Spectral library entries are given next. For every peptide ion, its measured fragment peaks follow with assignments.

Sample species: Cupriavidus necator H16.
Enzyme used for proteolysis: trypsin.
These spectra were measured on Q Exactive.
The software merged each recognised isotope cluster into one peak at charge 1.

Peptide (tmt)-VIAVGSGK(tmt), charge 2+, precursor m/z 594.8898
101.072 4% / 102.056 4% / 110.072 10% / 112.088 7% / 115.088 4% /
116.072 3% / 120.082 12% / 136.077 9% / 141.103 2% / 143.082 2% /
143.119 7% / 144.103 18% / 147.114 4% / 155.127 3% / 156.124 2% /
158.093 5% / 159.093 3% / 159.114 2% / 165.078 2% / 167.057 4% /
167.094 3% / 169.098 2% / 169.135 2% / 173.151 11% / 175.120 19% /
183.089 3% / 186.154 7% / 188.161 2% / 199.109 2% / 229.168 2% /
230.172 100% = whole tag / 233.130 5% / 239.096 6% / 240.136 2% / 255.146 3% /
258.146 4% / 261.125 6% / 271.152 4% / 285.009 15% / 299.062 12% /
301.210 3% / 301.246 23% = a1 / 315.262 6% / 329.241 39% = b1 / 343.257 7% /
344.687 4% / 355.069 12% / 359.031 2% / 360.028 4% / 376.278 24% = y1 /
414.225 2% / 414.294 4% / 414.330 5% = a2 / 418.995 3% / 422.236 2% /
432.259 2% / 433.300 8% = y2 / 442.325 19% = b2 / 447.315 3% / 473.331 15% /
477.327 3% / 513.301 5% / 513.363 23% = b3 / 520.331 5% = y3 / 529.322 6% /
538.300 3% / 541.295 5% / 577.353 25% = y4 / 586.342 5% / 612.430 10% = b4 /
626.373 2% / 640.390 3% / 658.412 5% = y5-H2O / 669.453 4% = b5 / 671.428 2% /
676.422 13% = y5 / 699.427 9% / 747.460 20% = y6 / 757.491 2% / 759.404 4% /
770.465 10% / 814.458 3% / 830.456 2% / 841.503 5% / 845.495 2% /
860.544 21% = y7 / 959.611 5% / 989.532 3% / 990.530 5% / 1030.555 2% /
1031.657 2% / 1033.566 2% / 1033.655 36% / 1034.556 4% / 1144.649 19% /
1168.620 2% / 1188.683 14% / 1188.780 99% = prec / 1188.871 8% / 1625.844 2%
Confidence in the match: almost certain, 99%